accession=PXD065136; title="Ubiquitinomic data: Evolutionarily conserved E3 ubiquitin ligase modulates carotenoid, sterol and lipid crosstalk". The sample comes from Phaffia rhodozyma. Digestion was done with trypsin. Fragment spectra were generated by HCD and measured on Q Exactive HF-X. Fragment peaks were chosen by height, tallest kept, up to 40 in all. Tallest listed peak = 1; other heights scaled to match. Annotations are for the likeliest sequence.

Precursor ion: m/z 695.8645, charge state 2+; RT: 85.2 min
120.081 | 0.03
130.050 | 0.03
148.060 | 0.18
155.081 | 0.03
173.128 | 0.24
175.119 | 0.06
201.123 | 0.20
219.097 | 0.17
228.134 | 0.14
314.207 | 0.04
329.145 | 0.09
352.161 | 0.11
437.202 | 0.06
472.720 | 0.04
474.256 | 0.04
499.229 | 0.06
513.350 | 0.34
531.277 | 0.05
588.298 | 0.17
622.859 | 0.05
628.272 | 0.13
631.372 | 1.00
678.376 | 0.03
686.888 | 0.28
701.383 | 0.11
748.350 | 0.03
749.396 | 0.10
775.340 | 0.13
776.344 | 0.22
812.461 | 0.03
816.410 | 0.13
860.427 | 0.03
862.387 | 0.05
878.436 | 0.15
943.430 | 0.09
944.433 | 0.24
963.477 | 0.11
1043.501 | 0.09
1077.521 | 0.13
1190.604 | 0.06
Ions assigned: 474.26 (y(4)); 531.28 (y(5)); 588.30 (y(6)); 701.38 (y(7)); 816.41 (y(8)); 963.48 (y(9)); 1077.52 (y(10)); 1190.60 (y(11)); 201.12 (b(2)); 314.21 (b(3)); 173.13 (a(2)); 228.13 (IGG internal); 120.08 (F immonium)
Best candidate: SLLNFDIGGPTEK
Match probability: 0.99
Competing matches: nothing close
Mods: none; Elemental formula: C62H99N15O21; Precursor mass error: +0.3 ppm; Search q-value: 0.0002; Organism: Phaffia rhodozyma; Observed mass: 1389.714 Da
Another precursor seems to contribute: DVHFEFPAVQAE/2 at m/z 694.83, with 148.06 (y(1)); 219.10 (y(2)); 352.16 (b(3)); 499.23 (b(4)); 628.27 (b(5)); 775.34 (b(6)); 943.43 (b(8))